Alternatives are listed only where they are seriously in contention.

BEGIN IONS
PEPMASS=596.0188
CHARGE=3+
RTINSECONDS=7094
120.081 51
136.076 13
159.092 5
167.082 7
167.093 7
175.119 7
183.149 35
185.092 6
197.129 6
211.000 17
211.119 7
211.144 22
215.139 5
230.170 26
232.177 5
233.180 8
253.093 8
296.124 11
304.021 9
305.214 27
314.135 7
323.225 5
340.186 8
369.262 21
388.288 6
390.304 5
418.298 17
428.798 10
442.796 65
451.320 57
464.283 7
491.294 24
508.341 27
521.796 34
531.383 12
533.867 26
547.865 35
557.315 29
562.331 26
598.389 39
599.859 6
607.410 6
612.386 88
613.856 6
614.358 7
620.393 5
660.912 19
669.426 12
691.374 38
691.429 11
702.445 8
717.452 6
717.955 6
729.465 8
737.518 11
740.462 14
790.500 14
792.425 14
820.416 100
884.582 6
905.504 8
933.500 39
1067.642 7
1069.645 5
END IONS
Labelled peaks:
  451.320 y1 +K(+304.21)
  598.389 y2 +F
  669.426 y3 +A
  740.462 y4 +A
  491.294 b1 +(+304.21)-W
  562.331 b2 +A
  691.374 b3 +E
  820.416 b4 +E
  933.500 b5 +L
  792.425 a4
  905.504 a5
  120.081 Imm-F
  159.092 Imm-W
  305.214 intact tag
Interpretation: (+304.21)-WAEELIAAFK(+304.21)
Confidence: 0.99
Mods: a TMTpro tag on the N-terminus and a TMTpro tag on K10; Formula: C73[13C]14H134N14[15N]4O21; Calculated mass: 1785.0322 Da; Precursor error: +1.3 ppm; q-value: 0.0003; Protein: Citramalyl-CoA lyase, mitochondrial (Clybl, Q5I0K3); Neutral mass: 1785.035 Da; Order not fixed by the main ion series: none

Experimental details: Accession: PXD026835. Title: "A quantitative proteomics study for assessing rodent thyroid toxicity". Material from Rattus norvegicus was analysed. Protease: trypsin. Fragmentation by HCD; spectra measured on Q Exactive HF.